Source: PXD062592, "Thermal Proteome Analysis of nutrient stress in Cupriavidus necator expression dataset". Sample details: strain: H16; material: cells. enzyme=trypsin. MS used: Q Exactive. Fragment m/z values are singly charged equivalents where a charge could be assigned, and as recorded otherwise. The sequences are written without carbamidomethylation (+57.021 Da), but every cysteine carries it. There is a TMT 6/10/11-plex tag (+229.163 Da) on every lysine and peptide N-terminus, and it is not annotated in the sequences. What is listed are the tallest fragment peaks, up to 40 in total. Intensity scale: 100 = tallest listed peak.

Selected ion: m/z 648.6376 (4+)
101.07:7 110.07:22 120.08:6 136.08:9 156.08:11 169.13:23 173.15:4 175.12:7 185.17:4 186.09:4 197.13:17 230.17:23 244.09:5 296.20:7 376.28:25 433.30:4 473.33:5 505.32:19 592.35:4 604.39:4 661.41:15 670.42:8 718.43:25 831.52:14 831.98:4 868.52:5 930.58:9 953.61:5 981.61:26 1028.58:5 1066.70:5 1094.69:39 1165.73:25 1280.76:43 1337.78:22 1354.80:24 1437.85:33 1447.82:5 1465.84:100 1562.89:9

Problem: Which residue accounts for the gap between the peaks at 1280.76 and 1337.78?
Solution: That is a gap of 57.02, so it matches glycine (G) (residue mass 57.02).

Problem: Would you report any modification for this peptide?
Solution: None to report.

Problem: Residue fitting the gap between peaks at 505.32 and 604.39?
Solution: The residue matching the gap of 99.07 is valine (V), residue mass 99.07.

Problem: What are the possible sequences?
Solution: GRPVGATLIADGQPVVIGGVEK
ID confidence: 0.99

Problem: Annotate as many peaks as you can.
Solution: {"imm(Q)": 101.07, "int(PV-CO)": 169.13, "int(GQ)": 186.09, "int(PV)": 197.13, "tag ion": 230.17, "int(ADG)": 244.09, "int(PVV)": 296.20, "y1": 376.28, "y2": 505.32, "y3": 604.39, "y4": 661.41, "y5": 718.43, "y6": 831.52, "b7": 868.52, "y7": 930.58, "a8": 953.61, "b8": 981.61, "a9": 1066.70, "b9": 1094.69, "b10": 1165.73, "b11": 1280.76, "b12": 1337.78, "a13": 1437.85, "b13-H2O": 1447.82, "b13": 1465.84, "b14": 1562.89}

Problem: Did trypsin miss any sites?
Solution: None were missed.